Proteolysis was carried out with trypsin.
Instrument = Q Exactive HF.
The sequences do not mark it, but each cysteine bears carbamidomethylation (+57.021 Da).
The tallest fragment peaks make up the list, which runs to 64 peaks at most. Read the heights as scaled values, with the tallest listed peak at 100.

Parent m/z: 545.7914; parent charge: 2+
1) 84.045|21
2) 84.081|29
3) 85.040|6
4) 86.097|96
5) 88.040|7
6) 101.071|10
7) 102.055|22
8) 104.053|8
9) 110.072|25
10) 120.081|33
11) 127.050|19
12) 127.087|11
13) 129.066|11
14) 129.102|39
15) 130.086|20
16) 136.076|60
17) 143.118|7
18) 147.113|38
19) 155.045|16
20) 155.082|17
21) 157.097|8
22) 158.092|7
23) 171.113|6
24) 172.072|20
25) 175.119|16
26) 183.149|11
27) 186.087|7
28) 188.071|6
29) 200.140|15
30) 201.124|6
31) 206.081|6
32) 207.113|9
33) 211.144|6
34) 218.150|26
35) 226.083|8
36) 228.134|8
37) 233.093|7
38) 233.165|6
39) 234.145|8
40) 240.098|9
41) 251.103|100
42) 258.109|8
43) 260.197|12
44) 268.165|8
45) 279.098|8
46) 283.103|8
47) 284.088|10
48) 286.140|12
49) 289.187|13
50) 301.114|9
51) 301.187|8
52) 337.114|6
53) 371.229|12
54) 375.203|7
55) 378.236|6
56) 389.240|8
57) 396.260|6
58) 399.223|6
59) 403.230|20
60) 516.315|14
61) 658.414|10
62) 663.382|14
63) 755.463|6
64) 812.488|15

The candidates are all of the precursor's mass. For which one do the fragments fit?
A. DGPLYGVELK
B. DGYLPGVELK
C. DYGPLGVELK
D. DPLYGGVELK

Choice C, DYGPLGVELK.

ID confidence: firm, 99%
Interpreted peaks:
imm(E-18) 84.045
imm(K-17) 84.081
imm(L/I) 86.097
a1 88.040
imm(E) 102.055
y1-18 129.102
y1-17 130.086
imm(Y) 136.076
y1 147.113
a2 251.103
y2 260.197
internal GPL 268.165
b2 279.098
internal GVE 286.140
y3-18 371.229
y7^2+ 378.236
y3 389.240
internal LGVE 399.223
y6 658.414
y7 755.463
y8 812.488